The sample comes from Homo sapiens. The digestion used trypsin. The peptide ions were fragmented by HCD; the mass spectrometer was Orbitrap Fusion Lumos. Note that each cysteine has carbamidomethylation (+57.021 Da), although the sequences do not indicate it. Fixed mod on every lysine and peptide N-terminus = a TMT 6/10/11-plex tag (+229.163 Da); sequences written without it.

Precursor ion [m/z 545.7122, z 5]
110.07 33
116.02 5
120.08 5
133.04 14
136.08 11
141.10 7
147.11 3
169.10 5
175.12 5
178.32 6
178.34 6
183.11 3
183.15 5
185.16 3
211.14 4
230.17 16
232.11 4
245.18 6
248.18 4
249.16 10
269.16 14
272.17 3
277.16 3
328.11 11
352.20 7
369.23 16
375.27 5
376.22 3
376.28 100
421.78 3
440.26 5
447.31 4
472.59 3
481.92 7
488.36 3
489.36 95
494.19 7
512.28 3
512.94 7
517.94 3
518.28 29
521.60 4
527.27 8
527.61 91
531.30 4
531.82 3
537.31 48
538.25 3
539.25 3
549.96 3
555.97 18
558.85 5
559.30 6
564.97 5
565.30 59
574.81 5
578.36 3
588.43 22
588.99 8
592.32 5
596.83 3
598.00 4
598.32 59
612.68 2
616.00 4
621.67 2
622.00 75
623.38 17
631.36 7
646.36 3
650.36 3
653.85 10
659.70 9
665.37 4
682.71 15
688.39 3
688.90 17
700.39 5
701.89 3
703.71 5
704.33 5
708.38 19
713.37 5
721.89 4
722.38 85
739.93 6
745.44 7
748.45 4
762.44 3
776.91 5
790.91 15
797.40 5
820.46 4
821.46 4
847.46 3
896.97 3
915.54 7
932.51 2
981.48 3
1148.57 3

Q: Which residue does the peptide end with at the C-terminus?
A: Lysine (K).

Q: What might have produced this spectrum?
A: DVMKEMGGHHIVALCVLK
Posterior probability: 99%
Alternatives: n/a

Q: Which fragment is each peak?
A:
H immonium	110.07
C(cam) immonium	133.04
tag ion	230.17
y2++	245.18
y1+	376.28
b9+++	481.92
y2+	489.36
b10+++	527.61
b5++	531.30
b11+++	565.30
y3+	588.43
b6++	596.83
b12+++	598.32
b13+++	622.00
b8++	653.85
b14+++	659.70
b9-H2O++	713.37
b9++	722.38
y4+	748.45
b10++	790.91
b4-NH3+	915.54
b13++	932.51

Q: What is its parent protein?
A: Hypoxanthine-guanine phosphoribosyltransferase (HPRT1, P00492), residues 52 to 69.

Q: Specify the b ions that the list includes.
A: b5, b6, b8, b9, b10, b11, b12, b13 and b14.